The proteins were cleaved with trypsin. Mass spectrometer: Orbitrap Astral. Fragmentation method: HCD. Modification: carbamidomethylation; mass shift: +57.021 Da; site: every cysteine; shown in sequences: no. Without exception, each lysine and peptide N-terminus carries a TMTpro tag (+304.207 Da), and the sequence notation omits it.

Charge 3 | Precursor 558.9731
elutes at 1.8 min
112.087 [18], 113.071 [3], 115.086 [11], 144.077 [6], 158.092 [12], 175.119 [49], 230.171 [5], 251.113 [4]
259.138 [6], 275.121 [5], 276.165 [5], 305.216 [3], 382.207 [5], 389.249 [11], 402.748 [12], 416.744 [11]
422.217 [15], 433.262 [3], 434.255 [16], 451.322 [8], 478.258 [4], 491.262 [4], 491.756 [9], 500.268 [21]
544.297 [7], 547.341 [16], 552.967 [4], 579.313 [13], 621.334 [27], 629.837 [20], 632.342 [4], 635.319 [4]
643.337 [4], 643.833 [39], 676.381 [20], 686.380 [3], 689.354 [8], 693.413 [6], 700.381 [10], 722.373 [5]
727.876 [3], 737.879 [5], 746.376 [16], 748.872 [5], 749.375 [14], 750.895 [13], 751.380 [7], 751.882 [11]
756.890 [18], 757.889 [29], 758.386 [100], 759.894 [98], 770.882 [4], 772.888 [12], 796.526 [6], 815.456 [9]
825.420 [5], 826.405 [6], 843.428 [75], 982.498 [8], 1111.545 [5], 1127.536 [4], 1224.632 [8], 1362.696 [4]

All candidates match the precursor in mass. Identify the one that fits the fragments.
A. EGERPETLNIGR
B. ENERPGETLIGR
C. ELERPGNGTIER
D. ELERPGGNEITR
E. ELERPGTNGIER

The answer is D, ELERPGGNEITR.

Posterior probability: 99%
Interpreted peaks:
mz,ion
175.119,y(1)
276.165,y(2)
389.249,y(3)
689.354,y(6)
746.376,y(7)
843.428,y(8)
422.217,y(8)++
500.268,y(9)++
621.334,y(11)++
434.255,b(1)
547.341,b(2)
676.381,b(3)
416.744,b(4)++
579.313,b(8)++
643.833,b(9)++
700.381,b(10)++
750.895,b(11)++
158.092,y(1)-NH3
259.138,y(2)-NH3
825.420,y(8)-H2O
826.405,y(8)-NH3
982.498,y(9)-NH3
491.262,y(9)-H2O++
491.756,y(9)-NH3++
1111.545,y(10)-NH3
1224.632,y(11)-NH3
815.456,b(4)-NH3
635.319,b(9)-NH3++
552.967,parent-H2O+++
112.087,imm(R-NH3)
305.216,cleaved tag